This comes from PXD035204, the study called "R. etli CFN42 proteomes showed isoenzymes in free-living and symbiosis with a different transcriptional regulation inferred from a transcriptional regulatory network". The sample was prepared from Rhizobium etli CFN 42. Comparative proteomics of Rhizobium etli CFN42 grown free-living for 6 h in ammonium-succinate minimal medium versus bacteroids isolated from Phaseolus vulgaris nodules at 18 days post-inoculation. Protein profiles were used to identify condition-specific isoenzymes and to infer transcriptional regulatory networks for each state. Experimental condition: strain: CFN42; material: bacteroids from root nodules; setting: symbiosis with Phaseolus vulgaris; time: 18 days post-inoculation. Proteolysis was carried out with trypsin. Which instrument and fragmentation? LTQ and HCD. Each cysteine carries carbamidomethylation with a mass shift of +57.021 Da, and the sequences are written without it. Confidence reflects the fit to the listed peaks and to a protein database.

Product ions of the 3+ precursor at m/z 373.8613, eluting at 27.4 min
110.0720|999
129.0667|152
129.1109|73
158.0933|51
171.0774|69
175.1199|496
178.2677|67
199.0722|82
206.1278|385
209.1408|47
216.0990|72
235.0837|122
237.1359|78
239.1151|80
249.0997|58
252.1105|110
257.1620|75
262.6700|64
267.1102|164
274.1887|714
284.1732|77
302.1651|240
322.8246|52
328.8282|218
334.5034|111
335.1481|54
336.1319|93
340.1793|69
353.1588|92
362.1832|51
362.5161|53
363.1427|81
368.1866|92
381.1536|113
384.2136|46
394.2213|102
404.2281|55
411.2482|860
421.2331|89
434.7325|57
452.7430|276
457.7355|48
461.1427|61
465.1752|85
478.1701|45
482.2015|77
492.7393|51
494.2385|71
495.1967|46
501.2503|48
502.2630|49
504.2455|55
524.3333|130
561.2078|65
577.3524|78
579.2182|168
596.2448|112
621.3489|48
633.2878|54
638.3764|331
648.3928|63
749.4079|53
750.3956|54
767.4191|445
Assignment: TNHENIHVR
Certainty: 99%
Molecular formula: C46H74N18O15 | Precursor mass error: +3.5 ppm | Intensity explained: 80% | Cleavages seen: 8 of 8 | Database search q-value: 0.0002 | From protein: Probable phosphoketolase (RHE_CH03442, Q2K4N7) | Location: 711-719 | Protein's organism: Rhizobium etli | Precursor neutral mass: 1118.562 Da | Order not shown by the fragments: none
Fragment ions: 175.1199 -> y1 | 274.1887 -> y2 | 411.2482 -> y3 | 206.1278 -> y3^2 | 524.3333 -> y4 | 262.6700 -> y4^2 | 638.3764 -> y5 | 767.4191 -> y6 | 384.2136 -> y6^2 | 452.7430 -> y7^2 | 302.1651 -> y7^3 | 340.1793 -> y8^3 | 216.0990 -> b2 | 353.1588 -> b3 | 482.2015 -> b4 | 596.2448 -> b5 | 158.0933 -> y1-NH3 | 257.1620 -> y2-NH3 | 394.2213 -> y3-NH3 | 621.3489 -> y5-NH3 | 749.4079 -> y6-H2O | 750.3956 -> y6-NH3 | 501.2503 -> y8-NH3^2 | 199.0722 -> b2-NH3 | 335.1481 -> b3-H2O | 336.1319 -> b3-NH3 | 465.1752 -> b4-NH3 | 579.2182 -> b5-NH3 | 368.1866 -> parent-NH3^3 | 209.1408 -> int. HV-CO | 237.1359 -> int. HV | 239.1151 -> int. HE-CO | 249.0997 -> int. HE-H2O | 252.1105 -> int. NH | 267.1102 -> int. HE | 363.1427 -> int. NHE-H2O | 381.1536 -> int. NHE | 494.2385 -> int. HENI | 495.1967 -> int. NHEN | 110.0720 -> immonium H